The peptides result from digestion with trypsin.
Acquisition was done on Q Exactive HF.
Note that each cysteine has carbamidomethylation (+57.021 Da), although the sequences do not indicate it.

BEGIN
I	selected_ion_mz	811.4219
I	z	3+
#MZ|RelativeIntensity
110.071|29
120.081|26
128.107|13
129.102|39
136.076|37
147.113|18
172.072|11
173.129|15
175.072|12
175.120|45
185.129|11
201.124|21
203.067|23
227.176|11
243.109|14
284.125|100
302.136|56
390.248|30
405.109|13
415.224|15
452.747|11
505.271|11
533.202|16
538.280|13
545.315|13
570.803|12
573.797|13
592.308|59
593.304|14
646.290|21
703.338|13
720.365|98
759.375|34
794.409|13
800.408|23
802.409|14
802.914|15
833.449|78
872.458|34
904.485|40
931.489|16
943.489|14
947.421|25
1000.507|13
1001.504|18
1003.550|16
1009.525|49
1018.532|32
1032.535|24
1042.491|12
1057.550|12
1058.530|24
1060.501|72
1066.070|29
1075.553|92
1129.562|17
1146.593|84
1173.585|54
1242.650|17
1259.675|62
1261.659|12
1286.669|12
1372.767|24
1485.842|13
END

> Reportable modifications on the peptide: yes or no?
Nope.

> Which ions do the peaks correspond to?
{"172.072": "internal GN", "175.072": "a2", "175.120": "y1", "185.129": "internal LA", "203.067": "b2", "227.176": "internal LI", "243.109": "internal AGN", "284.125": "b3-H2O", "302.136": "b3", "390.248": "y3", "405.109": "internal CED", "415.224": "b4", "452.747": "y8++", "505.271": "y4", "533.202": "internal CEDK", "538.280": "y10++", "573.797": "y11++", "592.308": "y5", "703.338": "y6-NH3", "720.365": "y6", "800.408": "b15++", "833.449": "y7", "904.485": "y8", "947.421": "b8", "1001.504": "y9-NH3", "1009.525": "y18++", "1018.532": "y9", "1042.491": "b9-H2O", "1057.550": "y10-H2O", "1058.530": "y10-NH3", "1060.501": "b9", "1066.070": "y19++", "1075.553": "y10", "1146.593": "y11", "1173.585": "b10", "1242.650": "y12-NH3", "1259.675": "y12", "1286.669": "b11", "1372.767": "y13", "1485.842": "y14"}

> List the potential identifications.
DSVICEDKLILAGNALQSDSKR
Match confidence: 99%

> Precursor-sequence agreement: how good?
Since the calculated m/z is 811.4198, the error works out to +2.5 ppm.

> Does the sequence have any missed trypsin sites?
It contains 2, located after K8 and K21.

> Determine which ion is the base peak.
That peak, m/z 284.125, is b3-H2O: the first 3 residues (DSV), charge 1+ after loss of water.